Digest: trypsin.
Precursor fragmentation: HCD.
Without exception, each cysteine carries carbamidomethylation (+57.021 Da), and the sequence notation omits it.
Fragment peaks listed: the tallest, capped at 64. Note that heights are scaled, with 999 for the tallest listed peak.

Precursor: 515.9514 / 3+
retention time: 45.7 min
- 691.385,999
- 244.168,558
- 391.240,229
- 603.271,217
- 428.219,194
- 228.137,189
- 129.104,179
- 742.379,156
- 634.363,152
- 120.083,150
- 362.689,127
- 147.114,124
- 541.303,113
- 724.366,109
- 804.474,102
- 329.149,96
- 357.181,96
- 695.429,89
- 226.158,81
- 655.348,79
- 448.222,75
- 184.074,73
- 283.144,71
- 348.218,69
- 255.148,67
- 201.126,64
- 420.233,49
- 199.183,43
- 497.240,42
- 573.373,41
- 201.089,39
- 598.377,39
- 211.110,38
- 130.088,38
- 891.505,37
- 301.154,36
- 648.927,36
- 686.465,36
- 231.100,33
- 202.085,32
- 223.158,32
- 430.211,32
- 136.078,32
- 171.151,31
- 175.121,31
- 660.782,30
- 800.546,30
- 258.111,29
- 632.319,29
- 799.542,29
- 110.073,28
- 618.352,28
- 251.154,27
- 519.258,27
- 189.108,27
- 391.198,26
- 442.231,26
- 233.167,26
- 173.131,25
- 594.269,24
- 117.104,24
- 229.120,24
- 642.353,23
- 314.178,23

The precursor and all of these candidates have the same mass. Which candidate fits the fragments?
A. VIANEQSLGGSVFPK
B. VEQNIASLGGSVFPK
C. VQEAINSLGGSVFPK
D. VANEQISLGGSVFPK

C.

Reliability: confident, 99%
Ion assignments: 120.083 is immonium F, 129.104 is y1-18, 130.088 is y1-17, 147.114 is y1, 173.131 is int. SL-28, 184.074 is int. NS-18, 201.089 is int. EA, 201.126 is int. SL, 202.085 is int. NS, 211.110 is b2-17, 226.158 is y2-18, 228.137 is b2, 244.168 is y2, 258.111 is int. QE, 301.154 is int. GGSV, 329.149 is int. QEA, 357.181 is b3, 391.240 is y3, 428.219 is b4, 442.231 is int. QEAI, 541.303 is b5, 634.363 is y6, 655.348 is b6, 691.385 is y7, 724.366 is b7-18, 742.379 is b7, 804.474 is y8, 891.505 is y9